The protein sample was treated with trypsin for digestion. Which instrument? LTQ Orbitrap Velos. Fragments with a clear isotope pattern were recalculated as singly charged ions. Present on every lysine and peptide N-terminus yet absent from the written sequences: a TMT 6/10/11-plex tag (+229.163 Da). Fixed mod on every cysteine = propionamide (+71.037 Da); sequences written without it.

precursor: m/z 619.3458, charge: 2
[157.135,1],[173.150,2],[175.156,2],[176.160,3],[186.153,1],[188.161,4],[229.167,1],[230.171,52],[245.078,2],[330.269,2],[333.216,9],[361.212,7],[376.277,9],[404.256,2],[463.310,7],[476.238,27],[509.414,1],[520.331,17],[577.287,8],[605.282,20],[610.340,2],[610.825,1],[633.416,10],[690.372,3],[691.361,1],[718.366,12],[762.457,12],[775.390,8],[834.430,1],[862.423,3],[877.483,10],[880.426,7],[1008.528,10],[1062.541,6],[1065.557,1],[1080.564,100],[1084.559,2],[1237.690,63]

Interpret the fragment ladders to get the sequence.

Given a precursor m/z of 619.3458 and a charge of 2+, the neutral mass equals 1236.677 Da.

The y ladder begins at 19.018 (water plus a proton) and is read from the C-terminus:
y1 376.277: +357.259 = K(+229.16)
y2 463.310: +87.033 = S
y3 520.331: +57.021 = G
y4 633.416: +113.085 = L/I
y5 762.457: +129.041 = E
y6 877.483: +115.026 = D
Subtracting the last y ion from MH+: 360.20 = M with the terminal +229.16

From the N-terminus, the b series, with one proton (1.007) as its origin:
b1 361.212: +360.205 = M with the terminal +229.16
b2 476.238: +115.026 = D
b3 605.282: +129.044 = E
b4 718.366: +113.084 = L/I
b5 775.390: +57.024 = G
b6 862.423: +87.033 = S
From the final b ion to the full peptide (MH+, water subtracted): 357.25 = K(+229.16)

Match: MDELGSK, calculated mass 1236.679 Da. The masses do not tell L from I, so that choice is not read from the ladders.

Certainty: 0.99
What each peak is: 1237.690 -> precursor, 230.171 -> cleaved tag, 476.238 -> b2, 605.282 -> b3, 520.331 -> y3, 718.366 -> b4, 762.457 -> y5, 633.416 -> y4, 877.483 -> y6, 333.216 -> a1, 376.277 -> y1, 775.390 -> b5, 577.287 -> a3, 361.212 -> b1, 463.310 -> y2, 690.372 -> a4, 862.423 -> b6, 610.340 -> precursor-H2O++, 834.430 -> a6